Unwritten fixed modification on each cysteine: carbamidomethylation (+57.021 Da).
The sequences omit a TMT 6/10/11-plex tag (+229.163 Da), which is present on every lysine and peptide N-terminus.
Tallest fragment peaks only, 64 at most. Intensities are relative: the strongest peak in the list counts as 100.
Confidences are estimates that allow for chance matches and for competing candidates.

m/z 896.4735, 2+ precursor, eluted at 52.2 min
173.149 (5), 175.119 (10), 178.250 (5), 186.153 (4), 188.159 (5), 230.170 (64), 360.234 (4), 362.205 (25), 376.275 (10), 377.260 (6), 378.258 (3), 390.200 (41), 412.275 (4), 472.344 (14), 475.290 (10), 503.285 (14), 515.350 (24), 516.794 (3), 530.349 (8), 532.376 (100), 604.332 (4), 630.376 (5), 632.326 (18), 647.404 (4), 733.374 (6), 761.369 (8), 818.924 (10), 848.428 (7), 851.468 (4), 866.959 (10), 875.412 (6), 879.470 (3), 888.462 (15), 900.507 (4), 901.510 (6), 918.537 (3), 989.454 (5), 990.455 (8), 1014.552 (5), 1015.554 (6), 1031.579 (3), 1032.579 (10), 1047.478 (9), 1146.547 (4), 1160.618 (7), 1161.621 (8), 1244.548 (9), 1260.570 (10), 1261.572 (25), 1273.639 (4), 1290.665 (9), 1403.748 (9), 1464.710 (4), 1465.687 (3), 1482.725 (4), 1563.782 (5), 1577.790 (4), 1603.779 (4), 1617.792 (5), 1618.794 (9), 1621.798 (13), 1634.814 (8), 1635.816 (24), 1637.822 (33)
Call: CIEENNGVDKR
Reliability: 0.98
Modified residues: only the fixed ones; Precursor error: -1.5 ppm; Intensity explained: 53%; Measured neutral mass: 1790.932 Da
Marked peaks: y2 (532.376) | intact tag (230.170) | b1 (390.200) | a1 (362.205) | y2-NH3 (515.350) | b3 (632.326) | b2 (503.285) | a2 (475.290) | y1 (175.119) | b9 (1260.570) | y8 13C (1161.621) | b4 (761.369) | y8 (1160.618) | b5 (875.412) | a4 (733.374) | y3-NH3 (630.376) | y7-NH3 (1014.552) | b6 (989.454) | a3 (604.332) | y6-NH3 (900.507) | y3 (647.404) | y7 (1031.579)

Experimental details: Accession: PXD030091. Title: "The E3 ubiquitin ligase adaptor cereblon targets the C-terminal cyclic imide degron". The study covers Homo sapiens and Bos taurus. Recorded for this sample: strain: MM.1S; material: cells. Protease for the digest: trypsin. Mass spectrometer Orbitrap Fusion Lumos, fragmentation HCD.